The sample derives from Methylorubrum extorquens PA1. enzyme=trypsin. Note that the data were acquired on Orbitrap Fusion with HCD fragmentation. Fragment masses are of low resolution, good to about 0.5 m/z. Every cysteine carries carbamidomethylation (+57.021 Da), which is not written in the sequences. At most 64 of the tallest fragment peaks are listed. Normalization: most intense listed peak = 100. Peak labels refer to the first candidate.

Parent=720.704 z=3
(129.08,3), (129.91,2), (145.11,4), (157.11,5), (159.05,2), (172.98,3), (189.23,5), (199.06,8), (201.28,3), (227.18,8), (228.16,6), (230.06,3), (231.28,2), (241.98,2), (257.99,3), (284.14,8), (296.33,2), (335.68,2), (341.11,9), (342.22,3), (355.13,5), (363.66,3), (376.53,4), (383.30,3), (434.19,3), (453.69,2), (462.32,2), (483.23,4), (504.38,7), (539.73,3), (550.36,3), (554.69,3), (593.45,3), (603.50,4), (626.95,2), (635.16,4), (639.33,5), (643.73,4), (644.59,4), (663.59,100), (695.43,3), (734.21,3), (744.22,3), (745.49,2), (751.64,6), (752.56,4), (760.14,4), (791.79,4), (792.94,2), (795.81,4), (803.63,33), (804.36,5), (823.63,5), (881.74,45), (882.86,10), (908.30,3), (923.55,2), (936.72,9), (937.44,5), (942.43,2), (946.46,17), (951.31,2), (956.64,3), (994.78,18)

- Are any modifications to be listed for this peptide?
  Nope.

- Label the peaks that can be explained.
  593.45 y4
603.50 y10(2+)
695.43 y12(2+) +IA
803.63 y14(2+) +SE
881.74 y16(2+) +GV
946.46 y17(2+) +E
994.78 y18(2+) +P
172.98 b2 +TA
145.11 a2
663.59 b14(2+) or y18(3+)

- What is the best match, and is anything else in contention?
  TAPEGVSEIAAVEALEDFRR
Certainty: confident

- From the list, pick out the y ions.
  y4, y10, y12, y14, y16, y17 and y18.

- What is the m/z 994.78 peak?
  m/z 994.78 represents y18(2+), namely the last 18 residues (PEGVSEIAAVEALEDFRR), charge 2+.